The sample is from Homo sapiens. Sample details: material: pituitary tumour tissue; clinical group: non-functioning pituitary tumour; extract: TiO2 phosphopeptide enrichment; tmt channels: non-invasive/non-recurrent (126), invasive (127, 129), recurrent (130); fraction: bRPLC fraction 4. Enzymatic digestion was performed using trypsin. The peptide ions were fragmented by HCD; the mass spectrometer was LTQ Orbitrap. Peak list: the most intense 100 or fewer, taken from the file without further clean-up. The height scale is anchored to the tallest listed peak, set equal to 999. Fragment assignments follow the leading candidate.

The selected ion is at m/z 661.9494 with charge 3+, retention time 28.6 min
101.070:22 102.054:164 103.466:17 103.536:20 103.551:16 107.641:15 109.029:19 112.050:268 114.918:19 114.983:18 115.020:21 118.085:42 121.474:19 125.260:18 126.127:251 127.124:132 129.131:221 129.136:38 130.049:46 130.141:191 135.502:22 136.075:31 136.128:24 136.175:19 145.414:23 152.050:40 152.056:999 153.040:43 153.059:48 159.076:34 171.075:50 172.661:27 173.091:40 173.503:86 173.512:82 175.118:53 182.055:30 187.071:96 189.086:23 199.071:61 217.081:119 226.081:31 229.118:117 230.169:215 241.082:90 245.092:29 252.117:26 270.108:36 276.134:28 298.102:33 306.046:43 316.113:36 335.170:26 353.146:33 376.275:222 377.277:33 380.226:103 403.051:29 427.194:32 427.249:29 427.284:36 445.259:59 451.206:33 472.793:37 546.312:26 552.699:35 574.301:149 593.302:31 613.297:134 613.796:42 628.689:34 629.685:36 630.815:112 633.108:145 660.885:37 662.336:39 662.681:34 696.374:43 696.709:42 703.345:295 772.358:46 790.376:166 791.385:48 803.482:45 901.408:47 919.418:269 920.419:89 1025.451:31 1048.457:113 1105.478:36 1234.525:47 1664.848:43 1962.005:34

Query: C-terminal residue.
Valine (V).

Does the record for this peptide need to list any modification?
Yes, it bears a TMT 6/10/11-plex tag on the N-terminus.

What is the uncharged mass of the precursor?
M = (m/z − 1.00728) × 3 = 1982.826 Da.

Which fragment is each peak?
y1 +V 118.09
b2 +[TMT6plex]-SQ 445.26
b3 +E 574.30
b4 +E 703.35
b5 +S 790.38
b6 +E 919.42
b7 +E 1048.46
b8 +G 1105.48
b9 +E 1234.53
y2-H2O 229.12
b2-H2O 427.25
b5-H2O 772.36
b6-H2O 901.41
a3 546.31
internal EEG-H2O 298.10
internal EEG 316.11
imm Q 101.07
imm E 102.05
cleaved tag 230.17
reporter 126.13
reporter 127.12
reporter 129.13
reporter 129.14
reporter 130.14
b5 M+1 791.39
b6 M+1 920.42

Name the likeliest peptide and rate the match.
[TMT6plex]-SQEESEEGEEDATSEV (99%)

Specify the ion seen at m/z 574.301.
m/z 574.301: b3, the first 3 residues (SQE), charge 1+.